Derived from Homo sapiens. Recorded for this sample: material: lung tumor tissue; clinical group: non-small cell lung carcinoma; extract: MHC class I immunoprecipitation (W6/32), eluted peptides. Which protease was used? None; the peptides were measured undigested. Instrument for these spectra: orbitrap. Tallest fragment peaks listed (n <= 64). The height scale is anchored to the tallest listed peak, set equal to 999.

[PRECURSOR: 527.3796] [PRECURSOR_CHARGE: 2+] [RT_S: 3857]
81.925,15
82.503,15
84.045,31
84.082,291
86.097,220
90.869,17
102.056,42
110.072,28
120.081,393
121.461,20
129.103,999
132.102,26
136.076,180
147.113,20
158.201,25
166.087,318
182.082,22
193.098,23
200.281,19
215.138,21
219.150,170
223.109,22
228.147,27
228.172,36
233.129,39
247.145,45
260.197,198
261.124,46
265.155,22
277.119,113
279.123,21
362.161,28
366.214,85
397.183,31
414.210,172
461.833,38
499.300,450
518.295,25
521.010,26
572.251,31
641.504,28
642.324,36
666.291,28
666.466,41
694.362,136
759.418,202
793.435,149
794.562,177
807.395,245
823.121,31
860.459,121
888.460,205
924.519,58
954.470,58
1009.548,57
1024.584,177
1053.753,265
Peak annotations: 132.102 (y(1)+), 260.197 (y(2)+), 228.147 (b(2)+), 666.466 (b(6)+), 794.562 (b(7)+), 461.833 (b(8)++), 1053.753 (p+), 84.082 (imm K-NH3), 86.097 (imm L/I)
Assignment: ARLVLLKKL
Match confidence: 90%
Error: +1.2 ppm | Explained intensity: 20% | Cleavages seen: 4 of 8 | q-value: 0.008 | Species: Homo sapiens | Observed mass: 1052.745 Da